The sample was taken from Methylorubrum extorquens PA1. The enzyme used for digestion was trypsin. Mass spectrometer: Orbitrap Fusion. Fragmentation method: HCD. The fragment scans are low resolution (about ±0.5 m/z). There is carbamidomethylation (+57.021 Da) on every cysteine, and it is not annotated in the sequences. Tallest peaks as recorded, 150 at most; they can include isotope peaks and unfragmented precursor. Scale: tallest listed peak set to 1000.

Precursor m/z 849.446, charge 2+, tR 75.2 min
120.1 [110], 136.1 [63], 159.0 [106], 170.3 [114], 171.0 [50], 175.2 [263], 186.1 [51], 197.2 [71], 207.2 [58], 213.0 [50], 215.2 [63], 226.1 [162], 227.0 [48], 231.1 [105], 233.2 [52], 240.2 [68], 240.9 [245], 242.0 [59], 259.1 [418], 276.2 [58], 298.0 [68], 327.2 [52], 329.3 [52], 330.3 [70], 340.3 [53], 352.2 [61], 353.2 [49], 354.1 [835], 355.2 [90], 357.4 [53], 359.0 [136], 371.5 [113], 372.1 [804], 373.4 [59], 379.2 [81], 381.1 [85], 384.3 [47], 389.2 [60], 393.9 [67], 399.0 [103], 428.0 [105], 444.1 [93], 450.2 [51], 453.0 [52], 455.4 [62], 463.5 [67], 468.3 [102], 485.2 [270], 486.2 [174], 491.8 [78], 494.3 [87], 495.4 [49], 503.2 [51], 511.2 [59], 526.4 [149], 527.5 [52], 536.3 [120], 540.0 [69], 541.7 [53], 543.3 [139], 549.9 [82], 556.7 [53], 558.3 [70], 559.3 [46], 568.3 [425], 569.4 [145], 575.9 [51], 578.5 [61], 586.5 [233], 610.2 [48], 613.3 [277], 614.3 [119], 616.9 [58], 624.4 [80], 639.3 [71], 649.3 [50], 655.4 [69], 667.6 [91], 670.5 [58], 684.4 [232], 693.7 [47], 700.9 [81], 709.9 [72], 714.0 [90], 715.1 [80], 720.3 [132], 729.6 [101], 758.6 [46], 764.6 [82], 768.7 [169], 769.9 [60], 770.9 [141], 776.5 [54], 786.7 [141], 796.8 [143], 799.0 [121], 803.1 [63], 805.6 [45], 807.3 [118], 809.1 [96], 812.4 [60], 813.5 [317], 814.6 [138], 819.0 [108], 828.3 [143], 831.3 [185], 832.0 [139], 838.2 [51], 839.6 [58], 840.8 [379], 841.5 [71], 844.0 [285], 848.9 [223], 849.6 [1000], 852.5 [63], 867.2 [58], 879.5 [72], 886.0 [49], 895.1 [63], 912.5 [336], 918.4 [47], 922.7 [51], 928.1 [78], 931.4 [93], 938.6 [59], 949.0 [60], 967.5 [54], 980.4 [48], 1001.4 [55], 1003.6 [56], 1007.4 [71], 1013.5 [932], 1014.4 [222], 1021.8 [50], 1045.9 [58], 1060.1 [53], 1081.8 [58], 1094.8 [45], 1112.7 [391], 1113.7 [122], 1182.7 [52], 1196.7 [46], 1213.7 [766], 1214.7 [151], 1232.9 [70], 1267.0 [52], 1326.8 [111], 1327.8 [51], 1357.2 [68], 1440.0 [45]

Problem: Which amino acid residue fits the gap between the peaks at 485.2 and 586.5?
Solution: Measured gap 101.3 versus residue mass 101.0: a match to threonine (T).

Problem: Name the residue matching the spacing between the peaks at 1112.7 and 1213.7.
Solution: The gap equals 101.0 and corresponds to threonine (T), which has a residue mass of 101.0.

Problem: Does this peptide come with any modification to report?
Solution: Yes. Modification(s): carbamylation on the N-terminus.

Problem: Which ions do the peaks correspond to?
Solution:
175.2,y_1
231.1,a_3
259.1,b_3
354.1,b_4-H2O
355.2,b_4-H2O+i
372.1,b_4
389.2,y_3
485.2,b_5
526.4,y_4
527.5,y_4+i
568.3,b_6-H2O
569.4,b_6-H2O+i
586.5,b_6
613.3,y_5
614.3,y_5+i
667.6,b_7-H2O
684.4,y_6
786.7,b_8
813.5,y_7
814.6,y_7+i
840.8,prec-H2O^2
912.5,y_8
1013.5,y_9
1014.4,y_9+i
1112.7,y_10
1113.7,y_10+i
1196.7,y_11-NH3
1213.7,y_11
1214.7,y_11+i
1326.8,y_12
1327.8,y_12+i
1440.0,y_13

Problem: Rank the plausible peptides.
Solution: (+43.01)-GGTLLTVTVEASHVDR
ID confidence: high

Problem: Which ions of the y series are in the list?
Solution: y1, y3, y4, y5, y6, y7, y8, y9, y10, y11, y12 and y13.

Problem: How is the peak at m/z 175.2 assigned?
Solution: At m/z 175.2 the ion is y_1, which denotes the last residue (R), charge 1+.